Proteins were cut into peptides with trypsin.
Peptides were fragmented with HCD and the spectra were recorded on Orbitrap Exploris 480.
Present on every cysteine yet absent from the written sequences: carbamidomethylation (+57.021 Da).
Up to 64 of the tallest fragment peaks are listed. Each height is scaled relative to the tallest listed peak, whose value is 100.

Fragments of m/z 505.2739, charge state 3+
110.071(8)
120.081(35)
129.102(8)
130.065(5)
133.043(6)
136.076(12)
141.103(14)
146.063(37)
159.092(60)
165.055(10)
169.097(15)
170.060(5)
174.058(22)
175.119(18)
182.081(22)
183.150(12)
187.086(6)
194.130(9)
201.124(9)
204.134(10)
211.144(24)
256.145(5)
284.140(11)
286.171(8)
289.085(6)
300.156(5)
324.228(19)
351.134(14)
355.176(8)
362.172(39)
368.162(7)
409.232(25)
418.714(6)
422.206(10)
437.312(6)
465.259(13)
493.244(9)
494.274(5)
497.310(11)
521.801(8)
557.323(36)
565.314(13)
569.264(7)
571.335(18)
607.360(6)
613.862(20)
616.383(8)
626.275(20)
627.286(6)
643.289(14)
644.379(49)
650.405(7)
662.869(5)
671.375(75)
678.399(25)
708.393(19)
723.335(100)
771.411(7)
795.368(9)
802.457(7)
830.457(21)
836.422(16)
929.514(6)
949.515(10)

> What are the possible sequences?
APWPLILPGCPHR (99%)

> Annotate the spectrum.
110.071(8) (imm H)
120.081(35) (none)
129.102(8) (none)
130.065(5) (none)
133.043(6) (imm C(cam))
136.076(12) (none)
141.103(14) (a2)
146.063(37) (none)
159.092(60) (imm W)
165.055(10) (none)
169.097(15) (b2)
170.060(5) (none)
174.058(22) (none)
175.119(18) (y1)
182.081(22) (none)
183.150(12) (none)
187.086(6) (none)
194.130(9) (none)
201.124(9) (none)
204.134(10) (none)
211.144(24) (none)
256.145(5) (none)
284.140(11) (none)
286.171(8) (none)
289.085(6) (none)
300.156(5) (none)
324.228(19) (int PLI)
351.134(14) (none)
355.176(8) (b3)
362.172(39) (y6^2)
368.162(7) (none)
409.232(25) (y3)
418.714(6) (y7^2)
422.206(10) (none)
437.312(6) (int PLIL)
465.259(13) (none)
493.244(9) (none)
494.274(5) (int PWPL)
497.310(11) (none)
521.801(8) (none)
557.323(36) (none)
565.314(13) (b5)
569.264(7) (y4)
571.335(18) (none)
607.360(6) (int PWPLI)
613.862(20) (none)
616.383(8) (none)
626.275(20) (none)
627.286(6) (none)
643.289(14) (none)
644.379(49) (none)
650.405(7) (a6)
662.869(5) (none)
671.375(75) (none)
678.399(25) (b6)
708.393(19) (none)
723.335(100) (y6)
771.411(7) (none)
795.368(9) (none)
802.457(7) (none)
830.457(21) (none)
836.422(16) (y7)
929.514(6) (none)
949.515(10) (none)

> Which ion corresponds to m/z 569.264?
m/z 569.264 is labelled y4, which refers to the last 4 residues (CPHR), charge 1+.

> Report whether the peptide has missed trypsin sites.
No, none.

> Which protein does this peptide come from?
Lysosomal acid phosphatase (Acp2, P24638), residues 336 to 348.